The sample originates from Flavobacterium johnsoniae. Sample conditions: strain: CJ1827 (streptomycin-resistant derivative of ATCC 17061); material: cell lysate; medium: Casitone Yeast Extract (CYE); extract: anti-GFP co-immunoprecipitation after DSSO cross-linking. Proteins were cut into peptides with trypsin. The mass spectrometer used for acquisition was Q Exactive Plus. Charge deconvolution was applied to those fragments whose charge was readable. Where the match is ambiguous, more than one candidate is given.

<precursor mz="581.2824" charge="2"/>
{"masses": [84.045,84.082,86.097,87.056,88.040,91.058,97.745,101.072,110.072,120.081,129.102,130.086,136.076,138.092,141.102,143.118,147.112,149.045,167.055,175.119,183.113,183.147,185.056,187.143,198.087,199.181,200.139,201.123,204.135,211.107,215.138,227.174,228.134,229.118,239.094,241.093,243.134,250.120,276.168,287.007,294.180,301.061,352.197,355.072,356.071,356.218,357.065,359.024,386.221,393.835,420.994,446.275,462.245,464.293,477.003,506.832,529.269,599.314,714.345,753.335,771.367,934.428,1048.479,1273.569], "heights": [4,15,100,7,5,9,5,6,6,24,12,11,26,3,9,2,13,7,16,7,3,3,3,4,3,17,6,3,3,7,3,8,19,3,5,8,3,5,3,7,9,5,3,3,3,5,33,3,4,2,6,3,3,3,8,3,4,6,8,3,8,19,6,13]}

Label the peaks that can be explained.
84.082 -> Imm-K-NH3 | 86.097 -> Imm-L/I | 87.056 -> Imm-N | 120.081 -> Imm-F | 129.102 -> y1-H2O | 130.086 -> y1-NH3 | 136.076 -> Imm-Y | 147.112 -> y1 | 200.139 -> a2 | 211.107 -> b2-NH3 | 228.134 -> b2 | 276.168 -> y2-H2O | 294.180 -> y2 | 599.314 -> y5 | 714.345 -> y6 | 771.367 -> y7 | 934.428 -> y8 | 1048.479 -> y9

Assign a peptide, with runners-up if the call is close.
LNYGN(deam)SFAFK (very strong, 99%)

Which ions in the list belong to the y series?
y1, y2, y5, y6, y7, y8 and y9.

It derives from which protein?
Asparagine synthetase B (BKM63_01550, A0A1J7CQX4), residues 262 to 271; number of other genes with the same peptide: 1.